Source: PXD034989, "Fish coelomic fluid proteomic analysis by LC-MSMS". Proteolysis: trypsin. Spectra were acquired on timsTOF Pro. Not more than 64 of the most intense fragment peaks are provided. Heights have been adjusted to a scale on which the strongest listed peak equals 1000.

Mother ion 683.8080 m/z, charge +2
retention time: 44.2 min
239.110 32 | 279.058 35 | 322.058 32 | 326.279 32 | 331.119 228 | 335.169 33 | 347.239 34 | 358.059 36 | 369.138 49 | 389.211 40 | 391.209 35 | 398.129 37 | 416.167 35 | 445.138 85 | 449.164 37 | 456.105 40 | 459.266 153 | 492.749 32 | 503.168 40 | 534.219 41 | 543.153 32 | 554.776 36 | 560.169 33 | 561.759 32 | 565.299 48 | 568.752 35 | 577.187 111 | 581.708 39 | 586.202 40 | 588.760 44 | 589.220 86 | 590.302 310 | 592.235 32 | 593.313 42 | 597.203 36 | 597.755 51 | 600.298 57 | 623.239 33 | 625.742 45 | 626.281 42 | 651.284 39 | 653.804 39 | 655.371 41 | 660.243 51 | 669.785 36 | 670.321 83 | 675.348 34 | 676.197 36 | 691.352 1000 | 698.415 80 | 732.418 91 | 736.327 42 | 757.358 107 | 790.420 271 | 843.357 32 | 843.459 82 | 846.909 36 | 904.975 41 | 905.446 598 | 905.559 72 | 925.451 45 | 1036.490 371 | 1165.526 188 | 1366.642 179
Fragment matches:
459.27 → y4
590.30 → y5 +M
691.35 → y6 +T
790.42 → y7 +V
905.45 → y8 +D
1036.49 → y9 +M
1165.53 → y10 +E
331.12 → b3 +SNE
577.19 → b5 +MD
445.14 → b4-NH3
560.17 → b5-NH3
Candidate: SNEMDVTMGNIR, probability 0.99
Mods: none; Formula: C53H91N17O21S2; Intensity explained: 57%; Bond coverage: 7 of 11; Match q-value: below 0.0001; Measured neutral mass: 1365.601 Da; Order taken from the database: S1-N2, G9-R12